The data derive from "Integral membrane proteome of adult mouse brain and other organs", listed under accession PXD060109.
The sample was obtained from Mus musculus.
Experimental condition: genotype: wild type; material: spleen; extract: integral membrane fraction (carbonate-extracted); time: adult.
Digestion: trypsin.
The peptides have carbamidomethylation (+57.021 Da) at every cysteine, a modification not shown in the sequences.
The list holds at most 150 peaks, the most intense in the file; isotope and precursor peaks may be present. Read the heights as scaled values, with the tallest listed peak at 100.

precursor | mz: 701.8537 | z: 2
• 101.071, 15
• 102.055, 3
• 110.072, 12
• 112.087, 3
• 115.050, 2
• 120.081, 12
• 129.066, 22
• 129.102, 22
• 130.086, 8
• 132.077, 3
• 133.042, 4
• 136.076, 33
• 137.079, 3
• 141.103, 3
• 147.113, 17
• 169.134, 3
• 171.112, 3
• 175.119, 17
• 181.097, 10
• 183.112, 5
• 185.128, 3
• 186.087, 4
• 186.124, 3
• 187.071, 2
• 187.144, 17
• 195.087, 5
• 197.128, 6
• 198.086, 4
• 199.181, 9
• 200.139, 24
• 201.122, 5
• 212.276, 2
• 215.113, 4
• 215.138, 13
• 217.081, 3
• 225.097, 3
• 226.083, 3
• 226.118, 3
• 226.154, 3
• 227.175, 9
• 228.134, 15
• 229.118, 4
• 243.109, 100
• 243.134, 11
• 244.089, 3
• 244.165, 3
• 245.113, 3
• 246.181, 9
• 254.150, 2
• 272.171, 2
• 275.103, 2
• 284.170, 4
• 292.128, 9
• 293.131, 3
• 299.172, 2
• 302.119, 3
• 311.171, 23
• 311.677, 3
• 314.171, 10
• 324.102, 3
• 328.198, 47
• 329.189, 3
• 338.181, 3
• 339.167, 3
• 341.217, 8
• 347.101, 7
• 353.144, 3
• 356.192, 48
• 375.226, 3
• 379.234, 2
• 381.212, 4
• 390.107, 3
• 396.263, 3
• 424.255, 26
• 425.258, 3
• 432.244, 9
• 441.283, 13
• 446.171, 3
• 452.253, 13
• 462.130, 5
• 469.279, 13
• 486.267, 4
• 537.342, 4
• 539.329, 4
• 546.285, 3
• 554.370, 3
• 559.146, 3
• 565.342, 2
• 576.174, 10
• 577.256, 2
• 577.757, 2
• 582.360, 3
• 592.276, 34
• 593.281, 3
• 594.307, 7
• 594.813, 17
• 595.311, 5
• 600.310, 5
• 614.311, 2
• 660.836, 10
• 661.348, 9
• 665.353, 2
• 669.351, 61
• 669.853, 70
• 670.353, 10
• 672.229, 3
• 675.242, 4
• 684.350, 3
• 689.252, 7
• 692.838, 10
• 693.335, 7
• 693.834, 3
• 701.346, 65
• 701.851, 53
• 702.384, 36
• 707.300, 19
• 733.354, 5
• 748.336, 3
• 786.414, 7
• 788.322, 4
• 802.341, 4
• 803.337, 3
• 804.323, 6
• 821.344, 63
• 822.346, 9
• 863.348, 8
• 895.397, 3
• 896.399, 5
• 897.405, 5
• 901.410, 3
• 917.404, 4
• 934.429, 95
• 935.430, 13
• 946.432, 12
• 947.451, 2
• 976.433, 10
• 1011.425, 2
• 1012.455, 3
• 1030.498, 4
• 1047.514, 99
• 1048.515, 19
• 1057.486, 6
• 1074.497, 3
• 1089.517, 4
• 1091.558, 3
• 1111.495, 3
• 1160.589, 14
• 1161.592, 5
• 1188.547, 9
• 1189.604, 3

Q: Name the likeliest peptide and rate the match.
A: GANILINDCGEVK
Certainty: very strong, 99%
Next best: none close

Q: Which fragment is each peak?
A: a2 at 101.071; imm. E at 102.055; b2 at 129.066; y1-18 at 129.102; y1-17 at 130.086; imm. C(cam) at 133.042; y1 at 147.113; internal AN at 186.087; internal GE at 187.071; internal IL-28 at 199.181; internal NI-28 at 200.139; internal EV-28 at 201.122; a3 at 215.113; b3-18 at 225.097; b3-17 at 226.083; internal IL at 227.175; internal NI at 228.134; internal EV at 229.118; b3 at 243.109; y2 at 246.181; internal ANI at 299.172; a4 at 328.198; b4-18 at 338.181; b4-17 at 339.167; internal NIL at 341.217; internal CGE at 347.101; b4 at 356.192; y3 at 375.226; internal NDC at 390.107; y4 at 432.244; a5 at 441.283; internal CGEV at 446.171; b5-17 at 452.253; internal DCGE at 462.130; b5 at 469.279; a6 at 554.370; b6 at 582.360; y5 at 592.276; y5 M+1 at 593.281; prec^2 at 701.851; y6 at 707.300; y7-17 at 804.323; y7 at 821.344; y7 M+1 at 822.346; y8-17 at 917.404; y8 at 934.429; y8 M+1 at 935.430; y9 at 1047.514; y9 M+1 at 1048.515; y10 at 1160.589; y10 M+1 at 1161.592

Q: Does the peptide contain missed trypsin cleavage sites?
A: None present.

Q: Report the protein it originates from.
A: Mitogen-activated protein kinase kinase kinase kinase 1 (Map4k1, P70218), residues 140 to 152.